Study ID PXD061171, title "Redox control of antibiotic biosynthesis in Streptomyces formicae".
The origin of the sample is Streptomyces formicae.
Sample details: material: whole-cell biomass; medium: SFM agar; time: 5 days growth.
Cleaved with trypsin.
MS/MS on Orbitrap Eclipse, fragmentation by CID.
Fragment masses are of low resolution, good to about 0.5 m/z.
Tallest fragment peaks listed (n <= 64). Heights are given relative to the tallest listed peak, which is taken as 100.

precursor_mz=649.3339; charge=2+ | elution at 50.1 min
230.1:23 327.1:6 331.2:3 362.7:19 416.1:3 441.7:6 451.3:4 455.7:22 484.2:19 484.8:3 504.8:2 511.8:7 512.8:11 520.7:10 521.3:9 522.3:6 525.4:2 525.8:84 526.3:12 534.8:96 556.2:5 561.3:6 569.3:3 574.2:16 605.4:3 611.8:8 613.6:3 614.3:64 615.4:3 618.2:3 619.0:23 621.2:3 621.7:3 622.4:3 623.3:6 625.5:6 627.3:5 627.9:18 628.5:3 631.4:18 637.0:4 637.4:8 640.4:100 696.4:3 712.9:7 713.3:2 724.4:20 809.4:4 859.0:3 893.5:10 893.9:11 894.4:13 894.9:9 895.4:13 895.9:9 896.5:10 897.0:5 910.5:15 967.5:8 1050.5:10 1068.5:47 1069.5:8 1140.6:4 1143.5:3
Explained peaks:
230.1 → y3
331.2 → y4
574.2 → y6
724.4 → b5
362.7 → b5++
910.5 → b6
455.7 → b6++
967.5 → b7
484.2 → b7++
1068.5 → b8
534.8 → b8++
556.2 → y6-H2O
627.3 → y7-H2O
1050.5 → b8-H2O
525.8 → b8-H2O++
625.5 → a4
696.4 → a5
640.4 → prec-H2O++
1069.5 → b8 iso1
Proposed peptide: [TMTpro]-GGPHAWGTPGG (99%)
Modified residues: a TMTpro tag on the N-terminus | Elemental formula: C52[13C]7H85N15[15N]2O16 | Calculated monoisotopic mass: 1296.6536 Da | Mass error: -0.3 ppm | Share of listed intensity explained: 58% | Bond coverage: 4 of 10 | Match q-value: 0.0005 | Source protein: Uncharacterized protein (KY5_7420c, A0A291QLJ9) | Location: 62-72 | Stretches of unproven order: G1-A5, P9-G11